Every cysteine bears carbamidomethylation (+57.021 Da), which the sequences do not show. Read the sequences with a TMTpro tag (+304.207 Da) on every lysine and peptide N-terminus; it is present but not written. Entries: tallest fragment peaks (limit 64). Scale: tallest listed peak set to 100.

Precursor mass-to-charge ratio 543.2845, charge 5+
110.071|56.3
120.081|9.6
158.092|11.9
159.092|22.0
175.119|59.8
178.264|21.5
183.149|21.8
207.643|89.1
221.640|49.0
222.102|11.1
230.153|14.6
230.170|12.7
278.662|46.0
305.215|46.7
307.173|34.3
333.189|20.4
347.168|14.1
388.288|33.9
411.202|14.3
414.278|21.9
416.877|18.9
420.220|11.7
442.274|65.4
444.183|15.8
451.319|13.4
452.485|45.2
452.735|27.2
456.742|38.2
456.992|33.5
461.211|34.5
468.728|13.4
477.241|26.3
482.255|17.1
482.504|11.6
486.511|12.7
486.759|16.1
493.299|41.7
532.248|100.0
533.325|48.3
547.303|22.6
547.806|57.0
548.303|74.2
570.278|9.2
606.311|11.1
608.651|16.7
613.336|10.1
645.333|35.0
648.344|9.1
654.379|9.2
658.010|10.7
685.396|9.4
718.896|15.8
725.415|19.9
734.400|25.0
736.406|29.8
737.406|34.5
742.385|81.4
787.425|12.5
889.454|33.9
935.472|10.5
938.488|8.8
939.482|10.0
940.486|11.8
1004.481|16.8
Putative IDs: {"HNGPENWHKDFPIANGDR": 0.99}
Error: +1.7 ppm
Share of listed intensity explained: 50%
Bond coverage: 15 of 17
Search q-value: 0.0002
Measured neutral mass: 2711.386 Da
Residues whose order the peaks leave open: P4-E5, G16-D17
Matched peaks:
110.071,immonium H
120.081,immonium F
158.092,y1-NH3
159.092,immonium W
175.119,y1
221.640,b1^2
222.102,y4-H2O^2
278.662,b2^2
305.215,cleaved tag
307.173,b3^2
347.168,y3
414.278,a1
420.220,b5^2
442.274,b1
444.183,y4-NH3
461.211,y4
468.728,b6-NH3^2
477.241,b6^2
532.248,y5
570.278,b7^2
608.651,b10^3
613.336,b3
645.333,y6
685.396,internal-HKD
718.896,y10^2
742.385,y7
787.425,y11^2
889.454,y8
935.472,b6-H2O
1004.481,y9

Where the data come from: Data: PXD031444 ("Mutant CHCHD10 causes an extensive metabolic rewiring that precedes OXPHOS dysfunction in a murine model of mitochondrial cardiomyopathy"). Sample organism: Mus musculus. Conditions of this sample: material: heart. The protein sample was treated with trypsin for digestion. Instrument and fragmentation method: Orbitrap Fusion Lumos, HCD.